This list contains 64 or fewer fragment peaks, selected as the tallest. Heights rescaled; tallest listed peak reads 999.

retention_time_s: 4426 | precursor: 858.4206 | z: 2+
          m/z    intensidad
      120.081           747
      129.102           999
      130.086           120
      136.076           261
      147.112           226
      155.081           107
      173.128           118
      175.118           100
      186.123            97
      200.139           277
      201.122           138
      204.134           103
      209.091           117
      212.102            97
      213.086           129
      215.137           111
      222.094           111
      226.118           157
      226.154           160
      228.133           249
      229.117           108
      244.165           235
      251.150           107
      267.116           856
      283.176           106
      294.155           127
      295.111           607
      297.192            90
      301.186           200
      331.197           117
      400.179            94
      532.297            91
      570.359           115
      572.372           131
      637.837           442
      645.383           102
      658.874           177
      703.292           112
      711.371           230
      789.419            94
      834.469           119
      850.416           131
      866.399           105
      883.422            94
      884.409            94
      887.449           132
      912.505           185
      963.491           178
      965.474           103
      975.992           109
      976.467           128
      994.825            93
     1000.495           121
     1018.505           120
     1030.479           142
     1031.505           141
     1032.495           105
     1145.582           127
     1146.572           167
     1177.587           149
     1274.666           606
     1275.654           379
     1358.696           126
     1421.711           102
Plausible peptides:
1. MYFPDVEFDIKSPK (confidence 99%)
Modified residues: none; Calculated monoisotopic mass: 1714.8276 Da; Precursor mass error: -0.6 ppm; Backbone bonds with an ion: 8 of 13; Source protein: AHNAK nucleoprotein (Ahnak, E9Q616); Residues whose order the peaks leave open: M1-Y2, D5-E7, F8-D9, I10-K11
Explained peaks: 120.081 Imm-F; 129.102 y1-H2O; 130.086 y1-NH3; 136.076 Imm-Y; 147.112 y1; 201.122 int. VE-CO; 213.086 int. PD; 226.154 y2-H2O; 229.117 int. VE; 244.165 y2; 267.116 a2; 295.111 b2; 331.197 y3; 572.372 y5; 637.837 y11++; 703.292 int. PDVEFD; 711.371 y12++; 834.469 y7; 1177.587 y10; 1274.666 y11; 1421.711 y12

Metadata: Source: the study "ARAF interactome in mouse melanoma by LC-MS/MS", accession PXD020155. The sample was sourced from Mus musculus. Sample details: strain: NRAS-mutated mouse melanoma cells; material: cultured melanoma cells; medium: HAM F-12 with 10% fetal bovine serum; extract: anti-ARAF immunoprecipitation, on-bead tryptic digest. Digestion enzyme: trypsin. Setup: Q Exactive HF-X, HCD.